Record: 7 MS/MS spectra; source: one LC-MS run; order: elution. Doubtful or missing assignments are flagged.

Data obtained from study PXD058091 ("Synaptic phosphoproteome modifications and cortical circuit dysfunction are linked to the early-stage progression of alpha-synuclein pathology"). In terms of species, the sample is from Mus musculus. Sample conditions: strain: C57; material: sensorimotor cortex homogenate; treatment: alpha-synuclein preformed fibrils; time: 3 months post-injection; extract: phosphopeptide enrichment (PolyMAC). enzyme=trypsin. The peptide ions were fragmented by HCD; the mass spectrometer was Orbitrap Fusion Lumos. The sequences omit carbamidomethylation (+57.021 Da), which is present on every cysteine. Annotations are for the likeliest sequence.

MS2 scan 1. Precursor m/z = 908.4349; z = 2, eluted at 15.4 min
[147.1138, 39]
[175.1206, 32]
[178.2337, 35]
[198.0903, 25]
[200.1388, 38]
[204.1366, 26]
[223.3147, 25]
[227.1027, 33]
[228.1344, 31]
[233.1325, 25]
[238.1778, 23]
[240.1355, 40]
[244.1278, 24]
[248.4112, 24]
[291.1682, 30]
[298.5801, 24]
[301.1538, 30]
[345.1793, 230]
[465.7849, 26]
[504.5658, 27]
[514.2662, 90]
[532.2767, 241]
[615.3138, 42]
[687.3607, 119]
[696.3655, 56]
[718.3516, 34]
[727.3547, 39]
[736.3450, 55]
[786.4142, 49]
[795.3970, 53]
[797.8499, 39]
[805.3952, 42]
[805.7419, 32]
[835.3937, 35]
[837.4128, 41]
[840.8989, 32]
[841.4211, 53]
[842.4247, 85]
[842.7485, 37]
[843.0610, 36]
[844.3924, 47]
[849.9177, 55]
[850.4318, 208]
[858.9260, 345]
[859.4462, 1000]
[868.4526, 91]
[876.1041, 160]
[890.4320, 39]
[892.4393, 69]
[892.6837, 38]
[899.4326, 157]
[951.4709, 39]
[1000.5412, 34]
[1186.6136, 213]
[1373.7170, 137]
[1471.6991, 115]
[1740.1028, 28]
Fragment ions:
m/z 147.1138: y1
m/z 204.1366: y2
m/z 227.1027: int. PE
m/z 291.1682: y3
m/z 345.1793: b3
m/z 514.2662: y6-H2O
m/z 532.2767: y6
m/z 615.3138: y7-H3PO4
m/z 687.3607: y14-H3PO4²⁺
m/z 718.3516: b6
m/z 727.3547: y14-H2O²⁺
m/z 736.3450: y14²⁺
m/z 795.3970: y16-H3PO4²⁺
m/z 835.3937: b16²⁺
m/z 844.3924: y16²⁺
m/z 859.4462: parent-H3PO4²⁺
m/z 899.4326: parent-H2O²⁺
m/z 1000.5412: y11-H3PO4
m/z 1186.6136: b11-H3PO4
m/z 1373.7170: y14-H3PO4
m/z 1471.6991: y14
Suggested sequence: KTDPEFSGKLT(+79.97)PGSSGK - fairly confident, 95%
Precursor error: +5.6 ppm
Explained intensity: 58%
Organism: Mus musculus
Neutral mass: 1814.855 Da

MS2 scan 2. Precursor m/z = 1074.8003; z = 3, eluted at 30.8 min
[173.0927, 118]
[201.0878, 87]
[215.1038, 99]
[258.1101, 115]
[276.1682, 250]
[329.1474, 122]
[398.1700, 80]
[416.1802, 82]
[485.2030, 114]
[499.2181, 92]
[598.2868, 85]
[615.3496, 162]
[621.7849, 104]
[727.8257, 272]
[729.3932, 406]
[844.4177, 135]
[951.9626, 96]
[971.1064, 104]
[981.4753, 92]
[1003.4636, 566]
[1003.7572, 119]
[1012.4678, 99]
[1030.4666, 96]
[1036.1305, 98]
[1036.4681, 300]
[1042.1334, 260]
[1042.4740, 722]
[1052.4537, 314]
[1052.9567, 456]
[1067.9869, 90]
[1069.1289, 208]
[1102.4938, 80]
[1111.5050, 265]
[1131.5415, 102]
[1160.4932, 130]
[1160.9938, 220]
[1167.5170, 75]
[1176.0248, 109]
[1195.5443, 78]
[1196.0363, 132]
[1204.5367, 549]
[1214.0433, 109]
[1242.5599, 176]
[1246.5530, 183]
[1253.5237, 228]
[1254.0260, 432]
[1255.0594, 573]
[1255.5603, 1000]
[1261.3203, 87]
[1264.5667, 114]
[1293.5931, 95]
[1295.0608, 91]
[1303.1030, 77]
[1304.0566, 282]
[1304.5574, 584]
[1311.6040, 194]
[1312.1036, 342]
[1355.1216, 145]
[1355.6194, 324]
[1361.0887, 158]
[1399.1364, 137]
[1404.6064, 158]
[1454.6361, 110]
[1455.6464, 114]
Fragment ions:
m/z 215.1038: b2
m/z 276.1682: y2
m/z 329.1474: b3
m/z 398.1700: b4-H2O
m/z 416.1802: b4
m/z 485.2030: b5-H2O
m/z 598.2868: b6-H2O
m/z 615.3496: y5
m/z 621.7849: y10²⁺
m/z 727.8257: y12²⁺
m/z 729.3932: y6
m/z 844.4177: y7
m/z 981.4753: y8
m/z 1003.4636: y17-H3PO4²⁺
m/z 1042.1334: parent-H3PO4³⁺
m/z 1042.4740: parent-H3PO4³⁺ iso1
m/z 1052.4537: y17²⁺
m/z 1052.9567: y17²⁺ iso1
m/z 1067.9869: y18-H3PO4²⁺
m/z 1069.1289: parent-NH3³⁺
m/z 1111.5050: y19-H3PO4²⁺
m/z 1160.4932: y19²⁺
m/z 1160.9938: y19²⁺ iso1
m/z 1176.0248: y20-H3PO4²⁺
m/z 1204.5367: y21-H3PO4²⁺
m/z 1242.5599: y10
m/z 1253.5237: y21²⁺
m/z 1254.0260: y21²⁺ iso1
m/z 1255.0594: y22-H3PO4²⁺
m/z 1255.5603: y22-H3PO4²⁺ iso1
m/z 1304.0566: y22²⁺
m/z 1304.5574: y22²⁺ iso1
m/z 1311.6040: y23-H3PO4²⁺
m/z 1312.1036: y23-H3PO4²⁺ iso1
m/z 1355.1216: y24-H3PO4²⁺
m/z 1355.6194: y24-H3PO4²⁺ iso1
m/z 1454.6361: y12
m/z 1455.6464: y26-H3PO4²⁺
Suggested sequence: VDNSSLTGESEPQTRS(+79.97)PDCTHDNPLETR - fairly confident, 90%; VDNSSLTGESEPQT(+79.97)RSPDCTHDNPLETR - doubtful, 5%
Precursor error: +6.9 ppm
Explained intensity: 78%
Organism: Mus musculus
Neutral mass: 3221.379 Da

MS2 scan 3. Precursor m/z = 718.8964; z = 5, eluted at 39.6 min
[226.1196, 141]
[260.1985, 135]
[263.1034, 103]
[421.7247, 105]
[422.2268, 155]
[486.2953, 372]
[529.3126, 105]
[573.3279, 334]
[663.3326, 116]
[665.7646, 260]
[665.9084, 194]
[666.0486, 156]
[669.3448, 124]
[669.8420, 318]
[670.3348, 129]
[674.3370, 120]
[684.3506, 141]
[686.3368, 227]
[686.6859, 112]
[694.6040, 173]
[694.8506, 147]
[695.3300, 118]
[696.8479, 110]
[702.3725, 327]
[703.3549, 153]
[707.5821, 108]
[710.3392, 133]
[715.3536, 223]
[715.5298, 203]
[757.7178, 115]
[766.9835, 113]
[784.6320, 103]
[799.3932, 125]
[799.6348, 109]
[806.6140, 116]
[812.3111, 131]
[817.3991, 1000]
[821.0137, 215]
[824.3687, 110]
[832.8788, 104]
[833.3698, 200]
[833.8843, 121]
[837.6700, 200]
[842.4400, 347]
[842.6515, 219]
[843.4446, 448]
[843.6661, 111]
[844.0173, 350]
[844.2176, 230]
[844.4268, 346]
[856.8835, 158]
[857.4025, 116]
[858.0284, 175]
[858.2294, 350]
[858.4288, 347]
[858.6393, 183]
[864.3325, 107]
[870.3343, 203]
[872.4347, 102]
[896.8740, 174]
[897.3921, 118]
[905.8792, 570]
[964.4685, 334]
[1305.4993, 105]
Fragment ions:
m/z 260.1985: y2
m/z 486.2953: y4
m/z 573.3279: y5
m/z 702.3725: y6
m/z 799.3932: y7-H2O
m/z 799.6348: b20³⁺
m/z 817.3991: y7
m/z 842.6515: b21³⁺
m/z 964.4685: y8
Suggested sequence: S(+79.97)STSFDDDAGRRHSWHDEDDETFDESPELK - doubtful, 25%; SS(+79.97)TSFDDDAGRRHSWHDEDDETFDESPELK - doubtful, 20%; SSTS(+79.97)FDDDAGRRHSWHDEDDETFDESPELK - doubtful, 20%; SSTSFDDDAGRRHS(+79.97)WHDEDDETFDESPELK - doubtful, 10%; anything else - doubtful, 25%
Neutral mass: 3589.446 Da

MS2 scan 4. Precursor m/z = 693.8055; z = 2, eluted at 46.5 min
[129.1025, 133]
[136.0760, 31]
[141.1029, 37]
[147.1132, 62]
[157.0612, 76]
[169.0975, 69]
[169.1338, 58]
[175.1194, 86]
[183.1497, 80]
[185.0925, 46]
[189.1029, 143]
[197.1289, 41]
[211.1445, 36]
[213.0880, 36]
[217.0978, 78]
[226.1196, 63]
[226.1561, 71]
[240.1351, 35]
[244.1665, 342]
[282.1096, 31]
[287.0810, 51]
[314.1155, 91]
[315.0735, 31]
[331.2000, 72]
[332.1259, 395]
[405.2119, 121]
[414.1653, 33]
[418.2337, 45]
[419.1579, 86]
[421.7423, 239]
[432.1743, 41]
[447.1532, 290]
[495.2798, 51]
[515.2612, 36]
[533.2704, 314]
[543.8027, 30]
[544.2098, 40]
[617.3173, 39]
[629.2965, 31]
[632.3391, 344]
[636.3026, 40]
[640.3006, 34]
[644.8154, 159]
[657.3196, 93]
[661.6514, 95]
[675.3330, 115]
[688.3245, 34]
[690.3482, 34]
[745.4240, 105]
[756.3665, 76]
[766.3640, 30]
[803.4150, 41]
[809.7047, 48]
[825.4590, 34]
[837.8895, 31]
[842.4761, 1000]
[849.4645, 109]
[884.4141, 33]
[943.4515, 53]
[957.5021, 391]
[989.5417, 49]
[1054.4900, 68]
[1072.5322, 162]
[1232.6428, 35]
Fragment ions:
m/z 175.1194: y1
m/z 183.1497: int. PI-CO
m/z 185.0925: int. DP-CO
m/z 211.1445: int. PI
m/z 213.0880: int. DP
m/z 217.0978: b2-H3PO4
m/z 287.0810: a2
m/z 315.0735: b2
m/z 332.1259: b3-H3PO4
m/z 405.2119: y3
m/z 421.7423: y7²⁺
m/z 447.1532: b4-H3PO4
m/z 515.2612: y4-H2O
m/z 533.2704: y4
m/z 544.2098: b5-H3PO4
m/z 632.3391: y5
m/z 644.8154: parent-H3PO4²⁺
m/z 745.4240: y6
m/z 756.3665: b7-H3PO4
m/z 842.4761: y7
m/z 884.4141: b8-H3PO4
m/z 957.5021: y8
m/z 1072.5322: y9
Suggested sequence: S(+79.97)FDDPIVQTER - confident, 99%
Precursor error: +7.2 ppm
Explained intensity: 61%
Organism: Mus musculus
Neutral mass: 1385.596 Da

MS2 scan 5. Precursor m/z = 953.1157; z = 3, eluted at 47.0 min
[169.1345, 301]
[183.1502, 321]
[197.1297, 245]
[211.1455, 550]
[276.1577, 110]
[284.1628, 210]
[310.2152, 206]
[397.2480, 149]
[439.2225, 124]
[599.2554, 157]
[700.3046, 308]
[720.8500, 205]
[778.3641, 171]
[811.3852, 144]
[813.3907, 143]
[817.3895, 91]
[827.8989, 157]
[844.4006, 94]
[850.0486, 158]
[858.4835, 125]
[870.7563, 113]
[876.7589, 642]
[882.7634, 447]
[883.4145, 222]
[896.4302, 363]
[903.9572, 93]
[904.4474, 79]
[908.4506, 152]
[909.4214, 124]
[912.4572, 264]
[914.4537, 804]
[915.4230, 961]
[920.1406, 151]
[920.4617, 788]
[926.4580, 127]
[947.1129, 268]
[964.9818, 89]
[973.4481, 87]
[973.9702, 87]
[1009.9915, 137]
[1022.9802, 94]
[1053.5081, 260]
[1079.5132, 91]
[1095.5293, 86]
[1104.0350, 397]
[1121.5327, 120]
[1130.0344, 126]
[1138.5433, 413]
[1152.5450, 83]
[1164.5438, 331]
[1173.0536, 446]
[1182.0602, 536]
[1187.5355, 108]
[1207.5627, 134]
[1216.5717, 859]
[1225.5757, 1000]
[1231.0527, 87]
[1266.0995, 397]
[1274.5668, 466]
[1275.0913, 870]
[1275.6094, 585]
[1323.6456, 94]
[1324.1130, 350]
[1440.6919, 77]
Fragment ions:
m/z 169.1345: int. PV-CO
m/z 183.1502: a2
m/z 197.1297: int. PV
m/z 211.1455: b2
m/z 276.1577: y2
m/z 284.1628: int. PVS
m/z 310.2152: b3
m/z 397.2480: b4
m/z 439.2225: y3
m/z 599.2554: y4
m/z 700.3046: y5
m/z 720.8500: y11²⁺
m/z 778.3641: y12²⁺
m/z 813.3907: y6
m/z 827.8989: y13²⁺
m/z 850.0486: y21³⁺
m/z 896.4302: y14²⁺
m/z 912.4572: y7
m/z 915.4230: y23³⁺
m/z 920.4617: parent-H3PO4³⁺
m/z 947.1129: parent-H2O³⁺
m/z 973.4481: b17²⁺
m/z 1009.9915: y16²⁺
m/z 1022.9802: b18²⁺
m/z 1053.5081: y17²⁺
m/z 1079.5132: b19²⁺
m/z 1095.5293: y18-NH3²⁺
m/z 1104.0350: y18²⁺
m/z 1121.5327: b20-NH3²⁺
m/z 1138.5433: y19-H3PO4²⁺
m/z 1182.0602: y20-H3PO4²⁺
m/z 1187.5355: y19²⁺
m/z 1225.5757: y21-H3PO4²⁺
m/z 1231.0527: y20²⁺
m/z 1274.5668: y21²⁺
m/z 1323.6456: y23-H3PO4²⁺
m/z 1324.1130: y22²⁺
m/z 1440.6919: y11
Suggested sequence: LPVSSS(+79.97)TSNLHVDREQDVITCYEK - fairly confident, 90%; LPVSSST(+79.97)SNLHVDREQDVITCYEK - doubtful, 5%
Precursor error: +8.8 ppm
Explained intensity: 59%
Organism: Mus musculus
Neutral mass: 2856.325 Da

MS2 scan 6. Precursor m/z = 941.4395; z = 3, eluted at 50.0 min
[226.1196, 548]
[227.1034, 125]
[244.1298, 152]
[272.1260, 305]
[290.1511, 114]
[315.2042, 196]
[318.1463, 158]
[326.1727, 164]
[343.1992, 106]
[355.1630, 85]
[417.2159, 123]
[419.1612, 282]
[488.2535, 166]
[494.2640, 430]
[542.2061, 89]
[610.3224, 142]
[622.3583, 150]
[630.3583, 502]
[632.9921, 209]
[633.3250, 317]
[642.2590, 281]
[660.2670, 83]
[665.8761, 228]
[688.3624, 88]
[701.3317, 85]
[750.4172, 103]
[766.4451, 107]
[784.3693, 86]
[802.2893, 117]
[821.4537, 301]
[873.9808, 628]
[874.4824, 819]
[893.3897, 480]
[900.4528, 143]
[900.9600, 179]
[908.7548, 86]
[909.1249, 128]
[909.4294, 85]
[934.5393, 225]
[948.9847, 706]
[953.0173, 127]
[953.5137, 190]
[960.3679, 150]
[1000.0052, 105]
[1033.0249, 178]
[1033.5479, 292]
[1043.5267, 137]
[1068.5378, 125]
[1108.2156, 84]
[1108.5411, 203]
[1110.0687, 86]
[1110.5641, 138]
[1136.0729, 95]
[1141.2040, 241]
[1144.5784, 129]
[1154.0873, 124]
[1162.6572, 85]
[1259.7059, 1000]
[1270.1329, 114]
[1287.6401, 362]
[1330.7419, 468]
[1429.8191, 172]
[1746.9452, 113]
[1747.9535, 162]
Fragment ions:
m/z 227.1034: int. PE
m/z 244.1298: a3
m/z 272.1260: b3
m/z 318.1463: int. PGY
m/z 326.1727: int. PEV
m/z 355.1630: b4-CH4SO
m/z 417.2159: int. PGYV
m/z 419.1612: b4
m/z 488.2535: int. PGYVA
m/z 494.2640: y4
m/z 622.3583: y5
m/z 630.3583: y11²⁺
m/z 660.2670: b7-H3PO4
m/z 665.8761: y12²⁺
m/z 750.4172: y6
m/z 821.4537: y7
m/z 873.9808: y16²⁺
m/z 874.4824: y16²⁺ iso1
m/z 934.5393: y8
m/z 953.0173: y18²⁺
m/z 953.5137: y18²⁺ iso1
m/z 1033.0249: y19²⁺
m/z 1068.5378: y20²⁺
m/z 1110.0687: y21-H3PO4²⁺
m/z 1110.5641: y21-H3PO4²⁺ iso1
m/z 1162.6572: y10
m/z 1259.7059: y11
m/z 1330.7419: y12
m/z 1429.8191: y13
m/z 1746.9452: y16
m/z 1747.9535: y16 iso1
Suggested sequence: GDVM(+15.99)ST(+79.97)ACGTPGYVAPEVLAQKPYSK - leaning, 70%; GDVM(+15.99)S(+79.97)TACGTPGYVAPEVLAQKPYSK - doubtful, 25%
Organism: Mus musculus
Neutral mass: 2821.297 Da

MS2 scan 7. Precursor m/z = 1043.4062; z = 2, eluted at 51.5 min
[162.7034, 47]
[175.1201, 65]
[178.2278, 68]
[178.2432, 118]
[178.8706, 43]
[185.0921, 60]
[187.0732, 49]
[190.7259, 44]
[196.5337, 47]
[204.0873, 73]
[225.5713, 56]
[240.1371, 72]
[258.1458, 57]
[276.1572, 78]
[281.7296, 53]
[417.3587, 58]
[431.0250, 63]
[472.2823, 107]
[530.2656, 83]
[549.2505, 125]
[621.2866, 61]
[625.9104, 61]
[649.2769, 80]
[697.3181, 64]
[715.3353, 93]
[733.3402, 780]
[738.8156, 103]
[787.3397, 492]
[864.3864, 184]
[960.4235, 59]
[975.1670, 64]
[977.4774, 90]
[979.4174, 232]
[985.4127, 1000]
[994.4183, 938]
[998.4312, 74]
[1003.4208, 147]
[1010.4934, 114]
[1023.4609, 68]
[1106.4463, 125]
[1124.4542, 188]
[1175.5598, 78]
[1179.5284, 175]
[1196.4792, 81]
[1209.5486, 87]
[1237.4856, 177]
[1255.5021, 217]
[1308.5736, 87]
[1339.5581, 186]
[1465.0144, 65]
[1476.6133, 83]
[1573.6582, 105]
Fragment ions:
m/z 185.0921: int. PS
m/z 258.1458: y2-H2O
m/z 276.1572: y2
m/z 549.2505: y5
m/z 649.2769: b6-H3PO4
m/z 715.3353: y7-H2O
m/z 733.3402: y7
m/z 738.8156: y13²⁺
m/z 787.3397: y14²⁺
m/z 864.3864: y8
m/z 960.4235: y9-NH3
m/z 977.4774: y9
m/z 994.4183: parent-H3PO4²⁺
m/z 1124.4542: b10-H3PO4
m/z 1179.5284: y11
m/z 1255.5021: b11-H3PO4
m/z 1339.5581: y12
m/z 1476.6133: y13
m/z 1573.6582: y14
Suggested sequence: (-17.03)-QS(+79.97)SFPHCSDLMPSGSEEK - tentative, 60%; (-17.03)-QSS(+79.97)FPHCSDLMPSGSEEK - doubtful, 35%
Organism: Mus musculus
Neutral mass: 2084.798 Da